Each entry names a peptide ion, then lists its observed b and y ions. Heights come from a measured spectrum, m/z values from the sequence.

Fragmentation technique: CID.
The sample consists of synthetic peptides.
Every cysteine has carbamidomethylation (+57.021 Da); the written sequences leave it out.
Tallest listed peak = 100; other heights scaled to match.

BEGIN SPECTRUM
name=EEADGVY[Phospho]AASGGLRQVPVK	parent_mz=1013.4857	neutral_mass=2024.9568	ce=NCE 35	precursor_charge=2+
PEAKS
- 343.234|21 y3
- 442.302|4 y4
- 556.333|1 y11^2
- 570.361|2 y5
- 591.851|2 y12^2
- 713.366|6 y13^2
- 726.462|4 y6
- 762.900|2 y14^2
- 791.411|100 y15^2
- 792.838|1 b15^2
- 839.546|2 y7
- 842.372|1 b16^2
- 844.276|1 b7
- 848.925|6 y16^2
- 884.443|11 y17^2
- 890.899|1 b17^2
- 896.568|3 y8
- 915.313|2 b8
- 940.433|3 b18^2
- 948.964|1 y18^2
- 953.589|5 y9
- 986.350|2 b9
- 1040.621|8 y10
- 1111.658|5 y11
- 1182.695|5 y12
- 1425.725|4 y13
- 1683.737|5 b16
END SPECTRUM

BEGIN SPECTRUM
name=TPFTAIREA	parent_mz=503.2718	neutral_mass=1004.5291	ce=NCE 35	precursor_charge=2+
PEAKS
- 199.108|18 b2
- 219.098|2 y2
- 346.176|31 b3
- 375.199|29 y3
- 394.227|10 b7^2
- 404.222|31 y7^2
- 447.224|16 b4
- 452.748|97 y8^2
- 458.748|40 b8^2
- 488.283|52 y4
- 518.261|9 b5
- 559.320|100 y5
- 631.345|6 b6
- 660.367|86 y6
- 787.446|8 b7
- 807.436|64 y7
- 904.489|3 y8
END SPECTRUM

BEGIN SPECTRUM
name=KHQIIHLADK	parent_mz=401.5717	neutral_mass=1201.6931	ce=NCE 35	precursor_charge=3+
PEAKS
- 147.113|2 y1
- 266.161|2 b2
- 292.164|4 y5^2
- 310.698|1 b5^2
- 333.177|3 y3
- 379.227|6 b6^2
- 435.769|2 b7^2
- 446.261|6 y4
- 469.277|5 y8^2
- 528.801|10 b9^2
- 537.806|100 y9^2
- 583.320|4 y5
- 696.404|1 y6
- 809.488|2 y7
- 937.547|1 y8
END SPECTRUM

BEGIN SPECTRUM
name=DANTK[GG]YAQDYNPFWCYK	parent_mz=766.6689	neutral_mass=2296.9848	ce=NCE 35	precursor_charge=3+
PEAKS
- 301.114|2 b3
- 310.176|4 y2
- 402.162|6 b4
- 450.707|37 y6^2
- 470.207|19 y3
- 503.733|3 b8^2
- 507.729|20 y7^2
- 561.247|5 b9^2
- 589.260|7 y8^2
- 642.778|12 b10^2
- 644.300|19 b5
- 646.774|5 y9^2
- 656.286|24 y4
- 699.800|21 b11^2
- 710.803|20 y10^2
- 746.322|14 y11^2
- 748.326|6 b12^2
- 803.354|10 y5
- 807.363|11 b6
- 821.860|5 b13^2
- 827.853|19 y12^2
- 878.400|11 b7
- 900.407|100 y6
- 914.900|8 b14^2
- 948.922|21 y13^2
- 994.915|2 b15^2
- 999.446|16 y14^2
- 1006.459|8 b8
- 1014.450|33 y7
- 1056.468|20 y15^2
- 1076.447|8 b16^2
- 1121.486|9 b9
- 1177.514|4 y8
- 1284.549|6 b10
- 1292.541|5 y9
- 1398.592|8 b11
END SPECTRUM

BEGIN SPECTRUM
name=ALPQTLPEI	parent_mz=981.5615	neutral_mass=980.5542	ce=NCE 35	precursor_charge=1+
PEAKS
- 358.197|3 y3
- 471.281|2 y4
- 511.287|6 b5
- 572.329|1 y5
- 624.372|100 b6
- 797.440|45 y7
- 850.467|4 b8
END SPECTRUM

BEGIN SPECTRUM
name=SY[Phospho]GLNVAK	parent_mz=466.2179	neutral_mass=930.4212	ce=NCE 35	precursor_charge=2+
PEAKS
- 147.113|5 y1
- 216.134|5 y4^2
- 218.150|17 y2
- 317.218|8 y3
- 331.069|51 b2
- 388.090|10 b3
- 431.261|25 y4
- 501.174|8 b4
- 544.345|6 y5
- 601.367|100 y6
- 615.217|5 b5
- 714.286|12 b6
- 785.323|8 b7
- 844.396|8 y7
END SPECTRUM

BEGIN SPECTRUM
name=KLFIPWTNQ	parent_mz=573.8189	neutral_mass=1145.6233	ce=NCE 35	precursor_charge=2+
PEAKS
- 242.186|2 b2
- 261.119|7 y2
- 362.167|4 y3
- 389.255|5 b3
- 443.763|3 b7^2
- 500.784|6 b8^2
- 502.339|100 b4
- 548.246|9 y4
- 599.392|2 b5
- 645.299|99 y5
- 758.383|6 y6
- 785.471|5 b6
- 886.519|10 b7
- 905.452|3 y7
- 1000.561|6 b8
- 1018.536|4 y8
END SPECTRUM

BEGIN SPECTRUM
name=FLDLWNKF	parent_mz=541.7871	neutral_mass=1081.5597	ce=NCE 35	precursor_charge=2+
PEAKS
- 166.086|9 y1
- 261.160|29 b2
- 294.181|6 y2
- 376.187|27 b3
- 408.224|17 y3
- 411.711|7 y6^2
- 459.248|7 b7^2
- 468.253|2 y7^2
- 489.271|21 b4
- 594.303|38 y4
- 675.350|14 b5
- 707.388|16 y5
- 789.393|9 b6
- 822.414|100 y6
- 917.488|28 b7
- 935.499|4 y7
END SPECTRUM

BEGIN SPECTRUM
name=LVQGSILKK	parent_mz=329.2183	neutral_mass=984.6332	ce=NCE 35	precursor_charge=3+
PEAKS
- 147.113|2 y1
- 213.160|20 b2
- 341.218|2 b3
- 387.248|100 y7^2
- 436.782|33 y8^2
- 501.376|1 y4
END SPECTRUM

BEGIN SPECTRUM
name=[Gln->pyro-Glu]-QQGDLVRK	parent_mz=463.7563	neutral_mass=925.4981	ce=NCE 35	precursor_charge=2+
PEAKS
- 147.113|5 y1
- 240.098|38 b2
- 258.187|9 y4^2
- 297.119|18 b3
- 303.214|38 y2
- 315.700|4 y5^2
- 344.211|26 y6^2
- 390.704|2 b7^2
- 402.282|35 y3
- 408.240|2 y7^2
- 412.146|62 b4
- 515.366|100 y4
- 525.230|20 b5
- 624.299|3 b6
- 630.393|8 y5
- 687.415|20 y6
- 780.400|30 b7
END SPECTRUM

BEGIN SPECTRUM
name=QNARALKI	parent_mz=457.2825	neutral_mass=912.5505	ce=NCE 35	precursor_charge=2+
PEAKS
- 132.102|2 y1
- 243.109|8 b2
- 260.197|20 y2
- 314.146|3 b3
- 327.688|5 b6^2
- 336.232|3 y6^2
- 373.281|3 y3
- 391.735|100 b7^2
- 393.253|12 y7^2
- 444.318|3 y4
- 470.247|3 b4
- 541.284|5 b5
- 600.419|3 y5
- 654.368|47 b6
- 671.456|9 y6
- 782.463|6 b7
- 785.499|3 y7
END SPECTRUM